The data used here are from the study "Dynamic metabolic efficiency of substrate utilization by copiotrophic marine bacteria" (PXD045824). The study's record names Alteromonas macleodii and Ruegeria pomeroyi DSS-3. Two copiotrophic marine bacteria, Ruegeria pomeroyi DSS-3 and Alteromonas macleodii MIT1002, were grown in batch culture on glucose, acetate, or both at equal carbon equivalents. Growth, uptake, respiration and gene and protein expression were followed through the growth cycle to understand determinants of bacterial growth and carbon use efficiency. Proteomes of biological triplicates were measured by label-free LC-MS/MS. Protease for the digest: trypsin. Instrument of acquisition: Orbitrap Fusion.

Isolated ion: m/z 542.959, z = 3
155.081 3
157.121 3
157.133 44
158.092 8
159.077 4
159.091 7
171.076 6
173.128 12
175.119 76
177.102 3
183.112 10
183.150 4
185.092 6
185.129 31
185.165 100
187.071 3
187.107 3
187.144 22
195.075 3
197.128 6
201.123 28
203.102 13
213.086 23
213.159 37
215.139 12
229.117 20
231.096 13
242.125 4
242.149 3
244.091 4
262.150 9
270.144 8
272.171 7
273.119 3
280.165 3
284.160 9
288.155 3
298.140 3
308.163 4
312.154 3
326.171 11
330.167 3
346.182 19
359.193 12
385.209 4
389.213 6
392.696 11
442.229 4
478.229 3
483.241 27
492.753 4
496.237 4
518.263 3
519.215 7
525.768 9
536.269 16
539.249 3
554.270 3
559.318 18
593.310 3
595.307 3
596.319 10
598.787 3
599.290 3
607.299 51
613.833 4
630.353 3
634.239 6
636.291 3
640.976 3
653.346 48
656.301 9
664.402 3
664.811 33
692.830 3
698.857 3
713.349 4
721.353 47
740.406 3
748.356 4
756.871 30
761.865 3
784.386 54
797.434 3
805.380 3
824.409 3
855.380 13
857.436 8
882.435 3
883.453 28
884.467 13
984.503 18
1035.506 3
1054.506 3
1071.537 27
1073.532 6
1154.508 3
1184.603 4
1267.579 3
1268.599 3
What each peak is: 158.092 [y1-NH3], 173.128 [int. LS-CO], 175.119 [y1], 183.112 [int. LS-H2O], 185.165 [a2], 187.144 [int. TL-CO], 197.128 [int. TL-H2O], 201.123 [int. LS], 203.102 [int. ET-CO], 213.086 [int. ET-H2O], 213.159 [b2], 215.139 [int. TL], 229.117 [int. VE], 231.096 [int. ET], 242.125 [y4 2+], 270.144 [int. STV-H2O], 288.155 [int. STV], 312.154 [int. VET-H2O], 330.167 [int. VET], 346.182 [y3], 392.696 [y7 2+], 442.229 [y8 2+], 483.241 [y4], 492.753 [y9 2+], 536.269 [y10 2+], 596.319 [y5], 653.346 [y6], 698.857 [y13-H2O 2+], 784.386 [y7], 883.453 [y8], 984.503 [y9], 1054.506 [y10-NH3], 1071.537 [y10]
Candidates:
1. LVETLSTVMGLHGNR (confidence 99%)
Molecular formula: C69H119N21O22S
Calculated mass: 1625.8559 Da
Bond coverage: 10 of 14
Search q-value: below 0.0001
Taxon: Ruegeria pomeroyi
Measured neutral mass: 1625.855 Da